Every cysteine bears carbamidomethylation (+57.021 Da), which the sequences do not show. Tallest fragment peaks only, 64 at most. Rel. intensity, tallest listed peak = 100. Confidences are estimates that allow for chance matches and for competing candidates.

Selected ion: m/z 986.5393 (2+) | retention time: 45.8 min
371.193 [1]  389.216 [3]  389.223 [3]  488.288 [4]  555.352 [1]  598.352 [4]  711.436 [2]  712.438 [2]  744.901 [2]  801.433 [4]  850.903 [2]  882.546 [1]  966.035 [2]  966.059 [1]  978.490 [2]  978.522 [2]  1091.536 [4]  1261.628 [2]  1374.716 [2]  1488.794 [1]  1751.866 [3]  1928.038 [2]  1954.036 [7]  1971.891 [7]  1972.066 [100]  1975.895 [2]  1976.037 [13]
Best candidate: [+43.0058]-LVDKVIGITNEEAISTAR (prob. 0.35); something else (prob. 0.65)
Observed mass: 1971.064 Da
Peak identities: b3 (371.193), b5 (598.352), b6 (711.436), y15++ (801.433), y10 (1091.536), y12 (1261.628), y13 (1374.716), parent (1972.066)

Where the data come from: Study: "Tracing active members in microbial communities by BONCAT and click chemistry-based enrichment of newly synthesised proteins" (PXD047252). Species listed for the study: Saccharomyces cerevisiae and Escherichia coli str. K-12 substr. W3110. Sample details: extract: newly synthesised protein eluate (amino acid-blocked streptavidin beads). The protease here was trypsin. Mass spectrometer: Bruker Daltonics timsTOF series.